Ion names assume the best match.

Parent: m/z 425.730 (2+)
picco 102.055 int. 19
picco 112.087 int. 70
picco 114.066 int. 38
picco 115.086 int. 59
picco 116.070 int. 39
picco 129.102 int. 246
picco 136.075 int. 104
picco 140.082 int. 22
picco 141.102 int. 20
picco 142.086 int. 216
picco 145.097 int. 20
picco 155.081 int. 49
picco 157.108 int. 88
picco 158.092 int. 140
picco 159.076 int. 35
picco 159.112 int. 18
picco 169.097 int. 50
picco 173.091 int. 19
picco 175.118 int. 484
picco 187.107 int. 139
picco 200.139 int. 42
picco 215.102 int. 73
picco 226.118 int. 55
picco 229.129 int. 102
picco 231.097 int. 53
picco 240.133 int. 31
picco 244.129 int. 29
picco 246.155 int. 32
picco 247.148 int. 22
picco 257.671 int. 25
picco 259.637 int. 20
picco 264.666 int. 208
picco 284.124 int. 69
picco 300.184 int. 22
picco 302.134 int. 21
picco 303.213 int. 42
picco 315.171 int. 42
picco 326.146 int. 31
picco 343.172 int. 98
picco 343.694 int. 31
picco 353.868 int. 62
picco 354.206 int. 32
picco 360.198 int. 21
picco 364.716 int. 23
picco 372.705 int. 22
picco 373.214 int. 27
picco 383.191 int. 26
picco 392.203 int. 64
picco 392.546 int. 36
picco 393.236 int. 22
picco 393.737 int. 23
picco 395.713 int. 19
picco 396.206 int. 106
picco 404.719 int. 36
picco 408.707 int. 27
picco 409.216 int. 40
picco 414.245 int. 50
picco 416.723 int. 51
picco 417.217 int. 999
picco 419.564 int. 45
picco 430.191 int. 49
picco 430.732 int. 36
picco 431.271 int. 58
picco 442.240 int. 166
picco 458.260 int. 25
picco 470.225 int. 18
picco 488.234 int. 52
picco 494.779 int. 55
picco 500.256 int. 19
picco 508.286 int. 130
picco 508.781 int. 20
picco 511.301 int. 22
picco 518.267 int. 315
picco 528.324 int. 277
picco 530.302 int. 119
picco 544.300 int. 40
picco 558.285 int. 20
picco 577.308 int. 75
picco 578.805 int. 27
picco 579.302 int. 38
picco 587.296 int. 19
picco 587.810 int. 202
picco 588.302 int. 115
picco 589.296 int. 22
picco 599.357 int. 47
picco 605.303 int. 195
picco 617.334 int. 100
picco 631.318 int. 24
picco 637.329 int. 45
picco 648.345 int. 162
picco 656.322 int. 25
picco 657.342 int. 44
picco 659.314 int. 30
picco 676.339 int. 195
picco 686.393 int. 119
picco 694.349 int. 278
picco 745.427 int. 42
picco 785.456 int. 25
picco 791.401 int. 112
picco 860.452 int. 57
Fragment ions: 175.118 is y(1); 246.155 is y(2); 409.216 is y(3); 508.286 is y(4); 637.329 is y(5); 694.349 is y(6); 343.172 is b(3); 442.240 is b(4); 605.303 is b(5); 676.339 is b(6); 157.108 is y(1)-H2O; 158.092 is y(1)-NH3; 229.129 is y(2)-NH3; 326.146 is b(3)-NH3; 587.296 is b(5)-H2O; 659.314 is b(6)-NH3; 414.245 is a(4); 577.308 is a(5); 648.345 is a(6); 416.723 is precursor-H2O²⁺; 417.217 is precursor-NH3²⁺; 102.055 is imm. E; 112.087 is imm. R-NH3; 136.075 is imm. Y
First choice: RGEVYAR [near certain]
Molecular formula: C36H59N13O11 | Theoretical neutral mass: 849.4457 Da | Cleavages seen: 6 of 6 | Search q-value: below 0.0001 | Measured neutral mass: 849.445 Da | Order taken from the database: none

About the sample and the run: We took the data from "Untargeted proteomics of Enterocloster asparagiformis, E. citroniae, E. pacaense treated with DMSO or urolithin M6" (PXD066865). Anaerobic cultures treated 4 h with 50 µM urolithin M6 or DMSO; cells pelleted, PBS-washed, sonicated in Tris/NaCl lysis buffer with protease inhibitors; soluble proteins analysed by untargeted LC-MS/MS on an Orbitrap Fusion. Sample conditions: material: cell lysate; treatment: vehicle (DMSO); time: 4 h. Proteins were digested with trypsin. Instrument = Orbitrap Fusion.